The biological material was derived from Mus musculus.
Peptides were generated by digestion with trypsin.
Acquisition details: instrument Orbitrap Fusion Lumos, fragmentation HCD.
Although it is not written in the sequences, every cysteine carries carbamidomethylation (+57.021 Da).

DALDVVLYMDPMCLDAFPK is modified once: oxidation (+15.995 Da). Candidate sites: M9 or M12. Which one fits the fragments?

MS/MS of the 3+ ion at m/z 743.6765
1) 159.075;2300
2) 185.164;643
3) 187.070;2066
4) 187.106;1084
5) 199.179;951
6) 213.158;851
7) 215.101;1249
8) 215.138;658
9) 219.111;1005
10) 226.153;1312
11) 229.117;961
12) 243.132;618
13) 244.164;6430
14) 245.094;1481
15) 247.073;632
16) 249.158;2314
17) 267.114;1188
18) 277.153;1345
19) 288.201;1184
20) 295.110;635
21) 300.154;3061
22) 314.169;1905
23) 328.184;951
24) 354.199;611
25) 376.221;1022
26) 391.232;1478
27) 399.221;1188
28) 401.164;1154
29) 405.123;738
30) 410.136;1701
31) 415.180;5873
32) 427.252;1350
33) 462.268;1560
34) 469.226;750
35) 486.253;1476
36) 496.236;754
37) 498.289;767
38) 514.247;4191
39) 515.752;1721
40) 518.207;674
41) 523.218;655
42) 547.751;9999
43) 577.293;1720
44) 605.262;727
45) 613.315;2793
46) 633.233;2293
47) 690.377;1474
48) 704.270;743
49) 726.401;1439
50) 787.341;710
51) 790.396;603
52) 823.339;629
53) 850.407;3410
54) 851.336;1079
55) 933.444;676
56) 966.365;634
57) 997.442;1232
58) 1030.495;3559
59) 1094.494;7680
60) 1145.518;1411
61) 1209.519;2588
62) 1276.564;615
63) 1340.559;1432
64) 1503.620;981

M12 is the site: DALDVVLYMDPM[+15.9949]CLDAFPK. Agreement with y9++ at 547.751, y9 at 1094.494 and y10 at 1209.519 is found for M12 but not for M9.

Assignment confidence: 98%
Ions assigned: 547.75 = y9++, 1094.49 = y9, 244.16 = y2, 415.18 = b4, 514.25 = b5, 1030.50 = y9-CH4SO, 850.41 = y7, 300.15 = b3, 613.32 = b6, 1209.52 = y10, 249.16 = int. LY-CO, 159.08 = a2, 633.23 = int. PM[+15.9949]CLD, 187.07 = b2, 314.17 = int. DVV, 515.75 = y9-CH4SO++, 577.29 = y5, 410.14 = int. YMD, 462.27 = y4, 245.09 = int. PM[+15.9949], 391.23 = y3, 486.25 = a5, 690.38 = y6, 726.40 = b7, 1340.56 = y11, 1145.52 = y10-CH4SO, 427.25 = int. LDVV, 277.15 = int. LY, 226.15 = y2-H2O, 215.10 = int. DV, 997.44 = y8, 267.11 = int. YM-CO, 399.22 = int. ALDV, 187.11 = int. DV-CO, 376.22 = int. VLY, 219.11 = int. AF, 1503.62 = y12, 229.12 = int. LD, 328.18 = int. LDV, 213.16 = int. VL, 496.24 = b5-H2O, 704.27 = int. PM[+15.9949]CLDA, 405.12 = int. PM[+15.9949]C, 605.26 = y10++, 933.44 = y8-CH4SO, 518.21 = int. PM[+15.9949]CL, 523.22 = int. LYMD, 185.16 = int. VL-CO, 295.11 = int. YM, 247.07 = int. MD, 1276.56 = y11-CH4SO